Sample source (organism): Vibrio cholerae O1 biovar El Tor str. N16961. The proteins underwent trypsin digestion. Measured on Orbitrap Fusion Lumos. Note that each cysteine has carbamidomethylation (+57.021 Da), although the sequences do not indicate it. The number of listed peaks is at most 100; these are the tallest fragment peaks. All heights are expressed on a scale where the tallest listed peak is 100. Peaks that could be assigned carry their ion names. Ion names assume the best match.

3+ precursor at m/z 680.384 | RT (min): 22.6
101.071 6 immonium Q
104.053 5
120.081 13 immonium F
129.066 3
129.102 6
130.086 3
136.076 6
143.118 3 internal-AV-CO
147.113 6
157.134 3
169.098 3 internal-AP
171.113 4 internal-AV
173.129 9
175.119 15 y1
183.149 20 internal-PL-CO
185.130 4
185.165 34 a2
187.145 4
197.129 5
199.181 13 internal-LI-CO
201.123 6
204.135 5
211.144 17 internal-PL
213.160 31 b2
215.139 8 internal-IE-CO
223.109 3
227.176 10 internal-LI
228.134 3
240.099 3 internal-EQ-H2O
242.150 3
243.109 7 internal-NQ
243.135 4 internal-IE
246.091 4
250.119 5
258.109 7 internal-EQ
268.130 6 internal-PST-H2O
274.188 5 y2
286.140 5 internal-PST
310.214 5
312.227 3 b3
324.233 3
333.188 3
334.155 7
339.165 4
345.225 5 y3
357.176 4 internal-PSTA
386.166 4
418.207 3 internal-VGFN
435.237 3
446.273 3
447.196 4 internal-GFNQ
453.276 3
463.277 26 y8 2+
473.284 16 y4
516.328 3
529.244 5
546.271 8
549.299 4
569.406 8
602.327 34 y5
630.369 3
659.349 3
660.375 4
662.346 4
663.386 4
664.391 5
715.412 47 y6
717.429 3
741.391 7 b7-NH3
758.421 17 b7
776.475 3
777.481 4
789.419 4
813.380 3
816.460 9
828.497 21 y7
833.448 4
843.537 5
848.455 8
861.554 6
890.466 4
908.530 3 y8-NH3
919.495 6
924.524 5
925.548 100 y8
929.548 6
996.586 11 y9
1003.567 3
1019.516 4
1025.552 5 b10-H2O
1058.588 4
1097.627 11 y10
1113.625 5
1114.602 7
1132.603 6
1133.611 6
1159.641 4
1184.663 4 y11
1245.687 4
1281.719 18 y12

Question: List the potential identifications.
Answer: LVVGFNQPSTAPLIEQAVR, very high

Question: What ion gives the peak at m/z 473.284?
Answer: The peak at m/z 473.284 is assigned to y4, which represents the last 4 residues (QAVR), charge 1+.

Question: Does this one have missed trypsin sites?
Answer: Zero missed sites.